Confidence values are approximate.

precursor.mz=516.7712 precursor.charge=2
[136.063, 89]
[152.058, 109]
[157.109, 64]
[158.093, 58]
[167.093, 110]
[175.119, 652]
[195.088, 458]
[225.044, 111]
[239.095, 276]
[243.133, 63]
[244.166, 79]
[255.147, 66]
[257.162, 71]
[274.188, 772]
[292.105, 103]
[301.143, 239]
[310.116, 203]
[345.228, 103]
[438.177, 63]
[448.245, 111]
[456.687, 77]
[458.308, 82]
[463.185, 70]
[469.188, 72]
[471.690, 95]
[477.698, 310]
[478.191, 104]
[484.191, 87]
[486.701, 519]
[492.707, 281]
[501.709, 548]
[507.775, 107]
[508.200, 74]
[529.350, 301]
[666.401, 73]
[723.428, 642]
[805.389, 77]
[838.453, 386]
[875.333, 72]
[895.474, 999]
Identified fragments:
ion	m/z
y1	175.119
y3	345.228
y4	458.308
y5	529.350
y6	666.401
y7	723.428
y8	838.453
y9	895.474
y9²⁺	448.245
b2	195.088
b3	310.116
y1-H2O	157.109
y1-NH3	158.093
b3-H2O	292.105
a2	167.093
precursor-H2O²⁺	507.775
Peptide: HGDGHAIGLR
Assignment confidence: 0.99
Mass error: +1.7 ppm
Bond coverage: 8 of 9
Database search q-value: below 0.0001
Protein match: Peptidase, M20/M25/M40 family (BruAb1_2012, Q57AM0)
Position in protein: 67-76
Measured neutral mass: 1031.528 Da

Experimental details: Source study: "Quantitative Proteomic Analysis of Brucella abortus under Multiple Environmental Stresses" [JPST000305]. Biological source: Brucella abortus. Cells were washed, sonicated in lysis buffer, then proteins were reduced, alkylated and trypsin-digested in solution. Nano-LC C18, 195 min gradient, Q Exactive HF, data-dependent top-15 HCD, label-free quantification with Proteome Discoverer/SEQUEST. Conditions of this sample: strain: 104-M; material: cells. The proteins underwent trypsin digestion.